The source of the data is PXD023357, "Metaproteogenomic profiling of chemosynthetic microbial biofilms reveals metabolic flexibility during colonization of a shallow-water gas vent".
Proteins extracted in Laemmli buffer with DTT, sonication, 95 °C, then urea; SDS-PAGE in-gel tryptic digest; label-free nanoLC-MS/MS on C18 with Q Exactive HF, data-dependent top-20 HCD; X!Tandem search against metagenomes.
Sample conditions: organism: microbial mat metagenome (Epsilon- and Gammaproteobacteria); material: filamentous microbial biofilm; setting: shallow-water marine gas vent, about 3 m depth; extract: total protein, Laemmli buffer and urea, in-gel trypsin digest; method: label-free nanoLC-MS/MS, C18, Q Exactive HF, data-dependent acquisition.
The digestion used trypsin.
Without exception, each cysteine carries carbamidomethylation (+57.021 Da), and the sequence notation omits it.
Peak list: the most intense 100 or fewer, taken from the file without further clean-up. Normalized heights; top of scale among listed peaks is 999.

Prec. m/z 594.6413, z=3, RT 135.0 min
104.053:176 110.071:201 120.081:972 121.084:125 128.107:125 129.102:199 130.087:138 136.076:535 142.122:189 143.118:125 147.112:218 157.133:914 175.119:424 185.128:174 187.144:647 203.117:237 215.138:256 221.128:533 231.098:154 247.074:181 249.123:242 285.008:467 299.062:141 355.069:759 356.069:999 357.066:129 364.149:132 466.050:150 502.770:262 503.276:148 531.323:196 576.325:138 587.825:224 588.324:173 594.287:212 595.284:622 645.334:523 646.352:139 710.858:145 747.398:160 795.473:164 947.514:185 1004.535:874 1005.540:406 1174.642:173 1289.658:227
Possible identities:
1. ITFMDGLGSLTDKIDR	99%
Mods: none | Molecular formula: C77H128N20O26S | Mass error: -0.5 ppm | Matched intensity: 51% | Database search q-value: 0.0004
Interpreted peaks: 175.119 [y1+] | 531.323 [y4+] | 646.352 [y5+] | 747.398 [y6+] | 947.514 [y8+] | 1004.535 [y9+] | 502.770 [y9++] | 1174.642 [y11+] | 587.825 [y11++] | 1289.658 [y12+] | 645.334 [y12++] | 710.858 [y13++] | 215.138 [b2+] | 187.144 [a2+] | 221.128 [TF-CO internal] | 247.074 [MD internal] | 249.123 [TF internal] | 104.053 [immonium M] | 120.081 [immonium F] | 121.084 [immonium F M+1] | 503.276 [y9++ M+1] | 588.324 [y11++ M+1] | 1005.540 [y9+ M+1]